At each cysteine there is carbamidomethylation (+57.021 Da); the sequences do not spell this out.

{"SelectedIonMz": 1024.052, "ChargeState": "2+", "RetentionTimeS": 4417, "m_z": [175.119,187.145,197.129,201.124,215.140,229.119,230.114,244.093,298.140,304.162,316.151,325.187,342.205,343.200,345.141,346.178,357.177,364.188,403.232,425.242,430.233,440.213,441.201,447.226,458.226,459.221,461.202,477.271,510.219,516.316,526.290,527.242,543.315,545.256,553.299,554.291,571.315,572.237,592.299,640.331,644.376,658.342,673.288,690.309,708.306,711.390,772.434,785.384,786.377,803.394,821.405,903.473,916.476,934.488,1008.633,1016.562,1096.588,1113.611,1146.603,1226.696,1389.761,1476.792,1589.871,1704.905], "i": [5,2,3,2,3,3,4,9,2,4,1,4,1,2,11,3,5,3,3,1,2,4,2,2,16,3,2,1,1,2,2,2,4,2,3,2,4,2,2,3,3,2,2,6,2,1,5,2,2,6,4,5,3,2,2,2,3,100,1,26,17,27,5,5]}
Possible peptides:
1. LTQDLSYLPLMQQLVER: 0.99
Modifications: none | Molecular formula: C91H151N23O28S | Matched intensity: 90% | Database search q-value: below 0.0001 | Protein match: Flavodoxin/ferredoxin--NADP reductase (GPY51_06860, A0A6L9JHE2) | Location: 145-161 | Measured neutral mass: 2046.089 Da | Residues the ladder does not order: L1-T2
Peak assignments:
1113.61,y(9)
1476.79,y(12)
1226.70,y(10)
1389.76,y(11)
458.23,b(4)
345.14,int TQD
244.09,int QD
803.39,b(7)-18
175.12,y(1)
772.43,y(6)
1589.87,y(13)
903.47,y(7)
1704.91,y(14)
357.18,int QDL
230.11,int TQ
821.41,b(7)
325.19,b(3)-18
571.32,b(5)
304.16,y(2)
440.21,b(4)-18
543.32,a(5)
215.14,b(2)
640.33,b(6)-18
644.38,y(5)
553.30,b(5)-18
197.13,b(2)-18
916.48,b(8)-18
403.23,y(3)
346.18,int LSY-18
364.19,int LSY
229.12,int DL
459.22,b(4)+i
1096.59,y(9)-17
658.34,b(6)
430.23,a(4)
187.15,a(2)
516.32,y(4)
1016.56,y(8)
934.49,b(8)
201.12,int LS
343.20,b(3)
298.14,int DLS-18
441.20,b(4)-17
711.39,int PLMQQL
477.27,int LSYL
316.15,int DLS
342.21,int LVE

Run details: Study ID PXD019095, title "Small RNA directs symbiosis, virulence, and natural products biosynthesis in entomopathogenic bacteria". The sample was prepared from Photorhabdus laumondii. The protein sample was treated with trypsin for digestion. Instrument = Q Exactive.